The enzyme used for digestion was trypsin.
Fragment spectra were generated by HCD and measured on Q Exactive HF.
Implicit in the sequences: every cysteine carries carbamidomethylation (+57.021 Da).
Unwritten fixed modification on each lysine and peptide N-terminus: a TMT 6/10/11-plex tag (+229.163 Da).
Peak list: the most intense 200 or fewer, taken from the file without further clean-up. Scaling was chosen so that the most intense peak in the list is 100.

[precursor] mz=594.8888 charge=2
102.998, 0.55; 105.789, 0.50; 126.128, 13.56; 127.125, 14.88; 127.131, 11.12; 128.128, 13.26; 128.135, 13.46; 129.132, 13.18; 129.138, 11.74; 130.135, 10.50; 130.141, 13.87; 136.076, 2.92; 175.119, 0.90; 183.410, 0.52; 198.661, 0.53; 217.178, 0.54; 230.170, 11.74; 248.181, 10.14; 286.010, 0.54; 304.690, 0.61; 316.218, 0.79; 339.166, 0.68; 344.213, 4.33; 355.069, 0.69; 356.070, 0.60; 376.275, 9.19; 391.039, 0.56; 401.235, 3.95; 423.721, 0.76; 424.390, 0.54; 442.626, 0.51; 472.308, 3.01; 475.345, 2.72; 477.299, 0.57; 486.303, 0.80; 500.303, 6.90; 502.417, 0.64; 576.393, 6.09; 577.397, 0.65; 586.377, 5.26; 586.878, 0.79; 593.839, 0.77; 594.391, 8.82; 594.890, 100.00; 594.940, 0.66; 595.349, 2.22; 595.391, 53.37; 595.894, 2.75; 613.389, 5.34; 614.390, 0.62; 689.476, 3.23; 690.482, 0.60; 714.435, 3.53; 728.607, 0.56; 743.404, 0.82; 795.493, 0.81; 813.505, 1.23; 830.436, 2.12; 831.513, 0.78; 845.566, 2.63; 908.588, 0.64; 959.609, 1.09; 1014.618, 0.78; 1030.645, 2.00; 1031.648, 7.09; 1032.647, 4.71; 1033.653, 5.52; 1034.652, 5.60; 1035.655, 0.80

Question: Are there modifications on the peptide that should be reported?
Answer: No modification to report.

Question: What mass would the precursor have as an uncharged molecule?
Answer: 1187.763 Da, which is the difference m/z − 1.00728 multiplied by 2.

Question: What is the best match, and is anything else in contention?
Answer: NGVITVK
Confidence: very strong

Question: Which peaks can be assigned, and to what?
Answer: 126.128 -> reporter, 127.125 -> reporter, 127.131 -> reporter, 128.128 -> reporter, 128.135 -> reporter, 129.132 -> reporter, 129.138 -> reporter, 130.135 -> reporter, 130.141 -> reporter, 230.170 -> intact tag, 316.218 -> a1, 344.213 -> b1, 376.275 -> y1, 401.235 -> b2, 472.308 -> a3, 475.345 -> y2, 500.303 -> b3, 576.393 -> y3, 577.397 -> y3 M+1, 586.377 -> p-NH3²⁺, 586.878 -> p-NH3²⁺ M+1, 594.890 -> p²⁺, 595.391 -> p²⁺ M+1, 595.894 -> p²⁺ M+2, 613.389 -> b4, 614.390 -> b4 M+1, 689.476 -> y4, 690.482 -> y4 M+1, 714.435 -> b5, 795.493 -> b6-H2O, 813.505 -> b6, 845.566 -> y6

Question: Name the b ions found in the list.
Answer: b1, b2, b3, b4, b5 and b6.

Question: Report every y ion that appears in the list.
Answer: y1, y2, y3, y4 and y6.

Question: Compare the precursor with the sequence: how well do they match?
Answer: Calculated m/z 594.8895 implies an error of -1.1 ppm.